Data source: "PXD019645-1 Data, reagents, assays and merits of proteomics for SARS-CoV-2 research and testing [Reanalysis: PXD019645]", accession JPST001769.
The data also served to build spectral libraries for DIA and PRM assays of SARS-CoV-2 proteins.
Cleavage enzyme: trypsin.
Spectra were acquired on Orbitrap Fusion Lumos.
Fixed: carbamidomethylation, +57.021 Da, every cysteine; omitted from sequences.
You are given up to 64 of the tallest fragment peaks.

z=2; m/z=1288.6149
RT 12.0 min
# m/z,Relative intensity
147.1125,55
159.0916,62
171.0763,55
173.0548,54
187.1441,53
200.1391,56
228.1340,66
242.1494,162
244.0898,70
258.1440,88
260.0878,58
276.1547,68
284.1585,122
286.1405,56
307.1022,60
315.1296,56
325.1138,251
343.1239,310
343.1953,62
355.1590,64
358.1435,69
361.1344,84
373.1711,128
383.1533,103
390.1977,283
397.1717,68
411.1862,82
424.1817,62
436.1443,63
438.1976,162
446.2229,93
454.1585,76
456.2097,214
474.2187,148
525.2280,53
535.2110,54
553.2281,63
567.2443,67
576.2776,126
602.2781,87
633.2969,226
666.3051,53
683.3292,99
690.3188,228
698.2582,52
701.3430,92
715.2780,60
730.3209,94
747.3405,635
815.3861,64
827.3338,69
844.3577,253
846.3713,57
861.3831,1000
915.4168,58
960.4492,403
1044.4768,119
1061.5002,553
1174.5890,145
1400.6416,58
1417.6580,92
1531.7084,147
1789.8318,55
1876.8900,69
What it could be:
1. GDSTLQVSSGLNENLTVNGGGWNEK | secure
Theoretical neutral mass: 2575.2150 Da
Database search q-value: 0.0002
Measured neutral mass: 2575.215 Da
Order taken from the database: G1-D2, S8-L11, E13-N14
Peak assignments: 147.1125 -> y1, 159.0916 -> immonium W, 173.0548 -> b2, 200.1391 -> internal-QV-CO, 228.1340 -> internal-QV, 242.1494 -> internal-LQ, 244.0898 -> internal-NE, 258.1440 -> y2-H2O, 260.0878 -> b3, 276.1547 -> y2, 343.1239 -> b4-H2O, 343.1953 -> internal-TLQ, 361.1344 -> b4, 373.1711 -> y3-NH3, 390.1977 -> y3, 446.2229 -> a5, 456.2097 -> b5-H2O, 474.2187 -> b5, 576.2776 -> y4, 602.2781 -> b6, 633.2969 -> y5, 683.3292 -> b7-H2O, 690.3188 -> y6, 701.3430 -> b7, 730.3209 -> y7-NH3, 747.3405 -> y7, 844.3577 -> y8-NH3, 861.3831 -> y8, 960.4492 -> y9, 1044.4768 -> y10-NH3, 1061.5002 -> y10, 1174.5890 -> y11, 1400.6416 -> y13-NH3, 1417.6580 -> y13, 1531.7084 -> y14